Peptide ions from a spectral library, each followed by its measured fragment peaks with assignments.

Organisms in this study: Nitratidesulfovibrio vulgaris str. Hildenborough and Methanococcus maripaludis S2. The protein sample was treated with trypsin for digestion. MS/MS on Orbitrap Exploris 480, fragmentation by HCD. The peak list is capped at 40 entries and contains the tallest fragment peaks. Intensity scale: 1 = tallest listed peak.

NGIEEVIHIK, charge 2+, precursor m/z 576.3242
102.06 (0.09) = immonium E
110.07 (0.16) = immonium H
120.08 (0.84)
129.10 (0.51) = y1-H2O
130.09 (0.24) = y1-NH3
136.08 (0.15)
143.12 (0.10)
144.08 (0.11) = a2
147.11 (0.37) = y1
172.07 (0.58) = b2
240.13 (0.18)
251.15 (0.10) = IH internal
258.15 (0.40)
260.20 (0.11) = y2
267.15 (0.29) = b3-H2O
276.16 (0.24)
285.16 (0.40) = b3
364.23 (0.10) = IHI internal
397.26 (0.28) = y3
462.79 (0.16)
463.30 (0.12)
510.34 (0.20) = y4
519.32 (0.09)
567.81 (0.09) = parent-NH3^2
608.30 (0.18)
609.41 (0.19) = y5
721.39 (0.18)
729.33 (0.12)
737.47 (0.14)
738.45 (0.38) = y6
804.42 (0.08)
849.49 (0.22) = y7-H2O
857.42 (0.40)
867.50 (1.00) = y7
876.41 (0.90)
980.57 (0.10) = y8
1004.48 (0.24)
1005.46 (0.26)
1023.46 (0.09)
1047.58 (0.11)
Confidence in the match: 99%